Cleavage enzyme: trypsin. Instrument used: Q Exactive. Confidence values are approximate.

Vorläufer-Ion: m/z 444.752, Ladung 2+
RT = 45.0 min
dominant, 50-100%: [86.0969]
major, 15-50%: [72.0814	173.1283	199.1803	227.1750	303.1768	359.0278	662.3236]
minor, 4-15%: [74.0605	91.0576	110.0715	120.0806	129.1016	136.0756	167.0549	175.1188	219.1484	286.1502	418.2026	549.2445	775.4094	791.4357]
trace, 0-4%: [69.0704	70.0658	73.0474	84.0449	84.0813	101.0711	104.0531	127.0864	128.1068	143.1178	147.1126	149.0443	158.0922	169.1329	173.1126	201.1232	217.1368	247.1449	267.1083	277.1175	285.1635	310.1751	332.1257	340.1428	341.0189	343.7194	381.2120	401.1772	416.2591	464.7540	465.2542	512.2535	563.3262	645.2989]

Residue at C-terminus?
R, arginine.

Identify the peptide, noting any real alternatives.
IILMDQR (confident)

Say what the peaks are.
* 84.0449 = imm(Q-NH3)
* 86.0969 = imm(L/I)
* 101.0711 = imm(Q)
* 104.0531 = imm(M)
* 158.0922 = y1-NH3
* 175.1188 = y1
* 199.1803 = a2
* 227.1750 = b2
* 286.1502 = y2-NH3
* 303.1768 = y2
* 401.1772 = y3-NH3
* 418.2026 = y3
* 549.2445 = y4
* 645.2989 = y5-NH3
* 662.3236 = y5
* 775.4094 = y6

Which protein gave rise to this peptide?
Proline iminopeptidase (DPMN_057837, A0A9D4HFD0), residues 93 to 99.

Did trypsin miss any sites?
No.